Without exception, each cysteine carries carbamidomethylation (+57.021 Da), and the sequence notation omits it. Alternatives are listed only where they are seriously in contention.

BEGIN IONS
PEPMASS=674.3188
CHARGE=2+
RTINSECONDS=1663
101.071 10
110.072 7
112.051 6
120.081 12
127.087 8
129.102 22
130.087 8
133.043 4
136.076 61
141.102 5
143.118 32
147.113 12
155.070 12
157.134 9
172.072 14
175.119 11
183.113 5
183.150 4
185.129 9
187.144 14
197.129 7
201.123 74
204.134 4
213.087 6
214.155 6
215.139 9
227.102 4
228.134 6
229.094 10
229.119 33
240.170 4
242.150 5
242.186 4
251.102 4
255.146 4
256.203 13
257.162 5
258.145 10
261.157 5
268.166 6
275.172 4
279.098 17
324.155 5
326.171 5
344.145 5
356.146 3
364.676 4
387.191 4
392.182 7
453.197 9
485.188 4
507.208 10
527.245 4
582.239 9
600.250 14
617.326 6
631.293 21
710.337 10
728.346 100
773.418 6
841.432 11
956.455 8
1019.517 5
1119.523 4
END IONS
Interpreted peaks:
147.113: y1
631.293: y5
728.346: y6
364.676: y6(2+)
841.432: y7
956.455: y8
1119.523: y9
229.119: b2
392.182: b3
507.208: b4
129.102: y1-18
130.087: y1-17
258.145: y2-18
387.191: y3-18
710.337: y6-18
201.123: a2
227.102: internal-PE
251.102: internal-YD-28
279.098: internal-YD
324.155: internal-PPE
326.171: internal-DLP
356.146: internal-PEE
453.197: internal-PPEE
485.188: internal-PEEE
582.239: internal-PPEEE
136.076: immonium Y
Proposed peptide: DLYDLPPEEEK, 99%
PTMs: none
Molecular formula: C60H90N12O23
Monoisotopic mass: 1346.6242 Da
Bond coverage: 6 of 10
Precursor neutral mass: 1346.623 Da

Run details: The sample is from Methylomonas sp. Sample conditions: strain: DH-1; material: cells; medium: nitrate mineral salts medium with 20% methane. The digesting enzyme was trypsin. MS/MS on Q Exactive Plus, fragmentation by HCD.